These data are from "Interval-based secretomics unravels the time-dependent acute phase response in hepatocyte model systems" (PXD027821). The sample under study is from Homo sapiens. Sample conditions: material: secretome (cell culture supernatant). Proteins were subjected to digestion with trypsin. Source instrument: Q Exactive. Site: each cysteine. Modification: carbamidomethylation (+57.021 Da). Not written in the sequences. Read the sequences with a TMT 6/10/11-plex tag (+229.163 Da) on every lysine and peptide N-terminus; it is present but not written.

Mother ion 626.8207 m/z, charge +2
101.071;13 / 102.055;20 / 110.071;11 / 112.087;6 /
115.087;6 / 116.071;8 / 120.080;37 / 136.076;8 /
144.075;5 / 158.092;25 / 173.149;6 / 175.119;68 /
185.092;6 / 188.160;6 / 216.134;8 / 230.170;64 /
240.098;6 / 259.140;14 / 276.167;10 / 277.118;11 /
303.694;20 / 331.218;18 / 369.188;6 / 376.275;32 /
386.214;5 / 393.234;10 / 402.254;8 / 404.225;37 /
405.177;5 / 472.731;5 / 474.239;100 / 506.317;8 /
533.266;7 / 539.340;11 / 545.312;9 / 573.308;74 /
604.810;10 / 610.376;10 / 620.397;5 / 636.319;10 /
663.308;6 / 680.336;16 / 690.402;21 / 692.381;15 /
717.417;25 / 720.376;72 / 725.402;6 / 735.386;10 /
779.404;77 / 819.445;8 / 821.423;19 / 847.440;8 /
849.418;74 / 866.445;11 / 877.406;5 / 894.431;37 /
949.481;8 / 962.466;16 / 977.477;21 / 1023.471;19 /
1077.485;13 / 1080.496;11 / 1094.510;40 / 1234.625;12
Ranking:
1. EDVFEQTR, probability 99%
Modifications: only the fixed ones; Mass error: -2.4 ppm; Bonds covered: 7 of 7; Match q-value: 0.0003; Protein's organism: Homo sapiens
Peak annotations: 101.071 (immonium Q), 102.055 (immonium E), 112.087 (immonium R-NH3), 120.080 (immonium F), 158.092 (y1-NH3), 175.119 (y1), 230.170 (tag ion), 259.140 (y2-NH3), 276.167 (y2), 277.118 (int FE), 331.218 (a1), 386.214 (y3-H2O), 404.225 (y3), 405.177 (int FEQ), 474.239 (b2), 533.266 (y4), 545.312 (a3), 573.308 (b3), 663.308 (y5-NH3), 680.336 (y5), 692.381 (a4), 720.376 (b4), 779.404 (y6), 821.423 (a5), 849.418 (b5), 877.406 (y7-NH3), 894.431 (y7), 949.481 (a6), 977.477 (b6)